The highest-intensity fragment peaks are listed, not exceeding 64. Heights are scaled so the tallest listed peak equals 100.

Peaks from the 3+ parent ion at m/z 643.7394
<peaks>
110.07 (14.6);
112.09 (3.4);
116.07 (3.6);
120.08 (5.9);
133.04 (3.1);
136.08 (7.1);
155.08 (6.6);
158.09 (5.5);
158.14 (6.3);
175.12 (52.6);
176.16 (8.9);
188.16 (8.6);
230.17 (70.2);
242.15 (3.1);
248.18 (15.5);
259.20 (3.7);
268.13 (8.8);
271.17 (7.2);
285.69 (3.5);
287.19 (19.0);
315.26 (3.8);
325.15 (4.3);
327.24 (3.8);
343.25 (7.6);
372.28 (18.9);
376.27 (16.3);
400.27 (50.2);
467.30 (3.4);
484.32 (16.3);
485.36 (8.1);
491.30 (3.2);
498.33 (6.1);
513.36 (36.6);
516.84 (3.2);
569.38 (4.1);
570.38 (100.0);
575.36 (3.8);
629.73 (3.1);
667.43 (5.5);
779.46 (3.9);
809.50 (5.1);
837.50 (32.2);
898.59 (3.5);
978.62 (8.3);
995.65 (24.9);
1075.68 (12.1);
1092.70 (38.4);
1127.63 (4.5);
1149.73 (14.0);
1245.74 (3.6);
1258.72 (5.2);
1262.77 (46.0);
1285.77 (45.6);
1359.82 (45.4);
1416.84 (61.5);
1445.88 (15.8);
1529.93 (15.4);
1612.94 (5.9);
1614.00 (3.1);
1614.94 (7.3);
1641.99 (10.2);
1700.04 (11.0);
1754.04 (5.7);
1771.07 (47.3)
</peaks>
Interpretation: [TMT6plex]-GLIGPP[Oxidation]GPPGK[TMT6plex]PVIR
Posterior probability: 90%
Modified residues: a TMT 6/10/11-plex tag on the N-terminus, oxidation on P6 and a TMT 6/10/11-plex tag on K11
Mass error: -0.7 ppm
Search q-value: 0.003
Precursor neutral mass: 1928.196 Da
Residues the ladder does not order: G10-K11, P12-I14
Fragment matches: 112.09 = Imm-R-NH3, 155.08 = internal GP, 158.09 = y1-NH3, 175.12 = y1, 230.17 = cleaved tag, 259.20 = a1, 268.13 = internal GPP[Oxidation], 271.17 = y2-NH3, 287.19 = b1, 325.15 = internal GPP[Oxidation]G, 372.28 = a2, 400.27 = b2, 467.30 = y4-NH3, 484.32 = y4, 485.36 = a3, 498.33 = y7(2+), 513.36 = b3, 570.38 = b4, 575.36 = y9(2+), 667.43 = b5, 779.46 = internal P[Oxidation]GPPGK[TMT6plex], 809.50 = a7, 837.50 = b7, 898.59 = y6, 978.62 = y7-NH3, 995.65 = y7, 1075.68 = y8-NH3, 1092.70 = y8, 1149.73 = y9, 1245.74 = y10-NH3, 1262.77 = y10, 1359.82 = y11, 1416.84 = y12, 1445.88 = b11, 1529.93 = y13

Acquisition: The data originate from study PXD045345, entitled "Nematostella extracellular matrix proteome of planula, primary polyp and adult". Origin (species): Nematostella vectensis. The sample: material: decellularized mesoglea (extracellular matrix). Protease: trypsin. Instrument: Q Exactive.